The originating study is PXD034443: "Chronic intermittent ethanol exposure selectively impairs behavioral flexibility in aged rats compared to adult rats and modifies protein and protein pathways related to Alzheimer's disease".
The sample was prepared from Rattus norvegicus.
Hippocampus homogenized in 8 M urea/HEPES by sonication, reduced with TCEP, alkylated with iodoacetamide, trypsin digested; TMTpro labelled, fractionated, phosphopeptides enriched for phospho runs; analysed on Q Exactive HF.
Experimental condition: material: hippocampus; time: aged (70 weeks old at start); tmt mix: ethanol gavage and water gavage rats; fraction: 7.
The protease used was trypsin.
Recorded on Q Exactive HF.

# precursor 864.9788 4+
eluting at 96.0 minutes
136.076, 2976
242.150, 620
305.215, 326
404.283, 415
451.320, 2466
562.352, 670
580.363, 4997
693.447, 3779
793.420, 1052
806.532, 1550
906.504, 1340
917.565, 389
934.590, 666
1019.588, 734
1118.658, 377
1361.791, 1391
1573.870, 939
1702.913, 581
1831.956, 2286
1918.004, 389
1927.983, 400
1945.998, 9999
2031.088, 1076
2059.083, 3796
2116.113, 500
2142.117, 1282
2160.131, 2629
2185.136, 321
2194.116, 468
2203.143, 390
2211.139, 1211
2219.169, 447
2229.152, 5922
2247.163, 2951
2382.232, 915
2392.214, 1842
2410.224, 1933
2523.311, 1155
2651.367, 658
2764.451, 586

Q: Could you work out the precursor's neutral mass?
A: 3455.886 Da = 4 × (m/z − 1.00728).

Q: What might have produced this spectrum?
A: (tmtpro)-VC(cam)TQLLVSRPDEENITSYLQLIEK(tmtpro) [confident]

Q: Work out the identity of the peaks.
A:
ion	m/z
y1	451.32
y2	580.36
y3	693.45
y4	806.53
y5	934.59
b1	404.28
b4	793.42
b5	906.50
b6	1019.59
b7	1118.66
b9	1361.79
b11	1573.87
b12	1702.91
b13	1831.96
b14	1946.00
b15	2059.08
b16	2160.13
b17	2247.16
b18	2410.22
b19	2523.31
b20	2651.37
b21	2764.45
y2-H2O	562.35
y5-NH3	917.57
b14-H2O	1927.98
b16-H2O	2142.12
b17-H2O	2229.15
b18-H2O	2392.21
a14	1918.00
a15	2031.09
a17	2219.17
a18	2382.23
int. QL	242.15
immonium Y	136.08
intact tag	305.22

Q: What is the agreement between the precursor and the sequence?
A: Referenced to the computed m/z of 864.9781, the error is +0.9 ppm.

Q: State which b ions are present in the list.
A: b1, b4, b5, b6, b7, b9, b11, b12, b13, b14, b15, b16, b17, b18, b19, b20 and b21.